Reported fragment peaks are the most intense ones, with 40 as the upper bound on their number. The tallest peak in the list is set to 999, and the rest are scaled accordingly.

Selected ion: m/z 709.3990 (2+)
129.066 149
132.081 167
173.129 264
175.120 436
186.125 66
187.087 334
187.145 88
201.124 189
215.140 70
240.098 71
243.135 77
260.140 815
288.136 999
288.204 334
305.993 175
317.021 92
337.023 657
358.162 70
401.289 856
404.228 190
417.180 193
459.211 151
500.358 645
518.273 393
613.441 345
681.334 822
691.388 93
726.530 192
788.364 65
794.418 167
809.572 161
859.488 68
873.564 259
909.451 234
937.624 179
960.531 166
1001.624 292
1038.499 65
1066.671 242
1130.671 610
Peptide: TWEQM(+15.99)LLVLLR, probability 0.99
Modifications: oxidation on M5
Formula: C65H108N16O17S
Monoisotopic mass: 1416.7799 Da
Precursor error: +2.5 ppm
Matched intensity: 56%
From protein: Ral GTPase-activating protein subunit alpha-1 (RALGAPA1, Q6GYQ0)
Species: Homo sapiens
Observed mass: 1416.783 Da
Stretches of unproven order: T1-W2
Fragment ions: 288.14 = b2, 401.29 = y3, 260.14 = a2, 500.36 = y4, 1130.67 = y9, 175.12 = y1, 613.44 = y5, 288.20 = y2, 1001.62 = y8, 873.56 = y7, 1066.67 = y9-64, 417.18 = b3, 726.53 = y6, 937.62 = y8-64

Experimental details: Taxonomy: Homo sapiens. The proteins underwent trypsin digestion. The data were collected using HCD fragmentation.